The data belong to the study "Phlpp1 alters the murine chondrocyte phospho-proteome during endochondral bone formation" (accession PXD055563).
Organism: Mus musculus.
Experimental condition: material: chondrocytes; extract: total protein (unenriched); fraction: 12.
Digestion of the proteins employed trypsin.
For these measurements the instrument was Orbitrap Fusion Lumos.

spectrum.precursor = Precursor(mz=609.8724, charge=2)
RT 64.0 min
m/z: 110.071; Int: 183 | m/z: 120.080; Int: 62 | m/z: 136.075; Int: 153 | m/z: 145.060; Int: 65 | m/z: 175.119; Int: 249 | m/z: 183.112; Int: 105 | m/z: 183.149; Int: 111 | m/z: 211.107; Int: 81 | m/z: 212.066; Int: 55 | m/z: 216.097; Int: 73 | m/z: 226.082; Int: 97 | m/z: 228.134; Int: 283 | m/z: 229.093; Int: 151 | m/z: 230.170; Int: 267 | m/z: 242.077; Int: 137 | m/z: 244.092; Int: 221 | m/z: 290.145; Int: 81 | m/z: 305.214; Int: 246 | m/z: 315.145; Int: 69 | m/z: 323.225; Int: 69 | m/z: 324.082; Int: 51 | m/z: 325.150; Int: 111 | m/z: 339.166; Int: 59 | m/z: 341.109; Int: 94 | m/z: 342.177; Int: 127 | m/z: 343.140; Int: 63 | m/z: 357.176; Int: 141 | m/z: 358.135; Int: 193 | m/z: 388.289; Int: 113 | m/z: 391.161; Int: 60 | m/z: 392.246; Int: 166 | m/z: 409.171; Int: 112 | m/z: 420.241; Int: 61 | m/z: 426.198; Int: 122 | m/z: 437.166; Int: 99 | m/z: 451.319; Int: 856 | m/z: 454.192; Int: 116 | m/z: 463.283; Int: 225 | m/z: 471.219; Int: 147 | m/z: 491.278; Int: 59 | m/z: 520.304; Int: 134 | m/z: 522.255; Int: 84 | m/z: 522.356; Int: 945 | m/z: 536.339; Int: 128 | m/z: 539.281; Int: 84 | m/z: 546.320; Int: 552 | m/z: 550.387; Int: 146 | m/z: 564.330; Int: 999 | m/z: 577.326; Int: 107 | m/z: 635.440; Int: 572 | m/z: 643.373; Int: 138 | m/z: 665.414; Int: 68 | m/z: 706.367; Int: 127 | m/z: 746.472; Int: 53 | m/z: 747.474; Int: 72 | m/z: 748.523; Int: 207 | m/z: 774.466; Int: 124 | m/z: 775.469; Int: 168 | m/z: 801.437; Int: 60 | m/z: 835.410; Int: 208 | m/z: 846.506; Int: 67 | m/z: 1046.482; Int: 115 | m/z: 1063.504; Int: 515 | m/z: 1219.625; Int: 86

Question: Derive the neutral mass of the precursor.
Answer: Mass (neutral) 1217.730 Da, computed as (m/z − 1.00728) × 2.

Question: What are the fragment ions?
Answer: 451.319 y1 +K[TMTpro]; 522.356 y2 +A; 635.440 y3 +L; 748.523 y4 +L; 228.134 b2 +LN; 342.177 b3 +N; 471.219 b4 +E; 211.107 b2-NH3; 325.150 b3-NH3; 454.192 b4-NH3; 339.166 NEL-H2O internal; 357.176 NEL internal; 358.135 NNE internal; 305.214 whole tag

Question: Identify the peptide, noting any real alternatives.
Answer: LNNELLAK[TMTpro], almost certain, 99%

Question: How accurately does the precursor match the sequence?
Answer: The calculated m/z comes out at 609.8725, for an error of -0.1 ppm.